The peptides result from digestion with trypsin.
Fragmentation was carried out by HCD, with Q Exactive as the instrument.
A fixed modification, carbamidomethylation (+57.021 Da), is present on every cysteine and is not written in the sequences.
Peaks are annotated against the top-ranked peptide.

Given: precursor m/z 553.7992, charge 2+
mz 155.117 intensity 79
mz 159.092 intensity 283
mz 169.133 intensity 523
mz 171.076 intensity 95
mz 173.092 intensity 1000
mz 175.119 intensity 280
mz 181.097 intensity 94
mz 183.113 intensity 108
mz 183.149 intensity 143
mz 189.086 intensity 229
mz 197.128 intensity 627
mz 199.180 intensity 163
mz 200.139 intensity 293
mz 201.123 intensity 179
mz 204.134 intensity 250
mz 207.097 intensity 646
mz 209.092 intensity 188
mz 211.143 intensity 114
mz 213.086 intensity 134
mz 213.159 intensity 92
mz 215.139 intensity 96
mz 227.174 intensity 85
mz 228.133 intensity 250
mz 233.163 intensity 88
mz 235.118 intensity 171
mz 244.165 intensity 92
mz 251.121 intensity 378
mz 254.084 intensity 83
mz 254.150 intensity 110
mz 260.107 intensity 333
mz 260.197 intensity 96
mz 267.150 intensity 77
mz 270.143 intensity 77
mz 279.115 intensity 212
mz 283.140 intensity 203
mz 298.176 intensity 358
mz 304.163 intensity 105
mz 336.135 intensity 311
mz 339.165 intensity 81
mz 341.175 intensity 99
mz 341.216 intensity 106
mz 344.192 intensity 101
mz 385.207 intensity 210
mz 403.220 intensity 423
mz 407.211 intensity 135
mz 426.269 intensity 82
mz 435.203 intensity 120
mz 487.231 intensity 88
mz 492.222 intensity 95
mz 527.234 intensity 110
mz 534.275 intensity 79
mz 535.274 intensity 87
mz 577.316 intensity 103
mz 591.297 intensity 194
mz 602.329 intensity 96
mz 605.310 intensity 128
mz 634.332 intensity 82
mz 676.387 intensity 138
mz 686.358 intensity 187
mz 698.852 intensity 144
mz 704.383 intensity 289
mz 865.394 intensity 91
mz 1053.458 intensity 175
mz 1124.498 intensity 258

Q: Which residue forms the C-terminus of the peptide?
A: Serine [S].

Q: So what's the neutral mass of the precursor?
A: Using (m/z − 1.00728) × 2, the mass is 1105.584 Da.

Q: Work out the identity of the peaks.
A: 207.097 y2 +TS | 403.220 y4 +PV | 279.115 b2 +MF | 336.135 b3 +G | 435.203 b4 +V | 534.275 b5 +V | 591.297 b6 +G | 704.383 b7 +I | 189.086 y2-H2O | 385.207 y4-H2O | 686.358 b7-H2O | 251.121 a2 | 407.211 a4 | 676.387 a7 | 298.176 int. PVT | 304.163 int. FGV

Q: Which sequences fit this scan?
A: MFGVVGIPVTS
Est. probability: 99%

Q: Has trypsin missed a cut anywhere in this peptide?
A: Count: 0.

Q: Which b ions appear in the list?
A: b2, b3, b4, b5, b6 and b7.

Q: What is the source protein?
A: 2-hydroxyacyl-CoA lyase (LOC104211662, A0A1U7V9V6, Nicotiana sylvestris), residues 11 to 21; the same sequence is also encoded elsewhere (other genes: 2).

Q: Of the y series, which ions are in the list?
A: y2 and y4.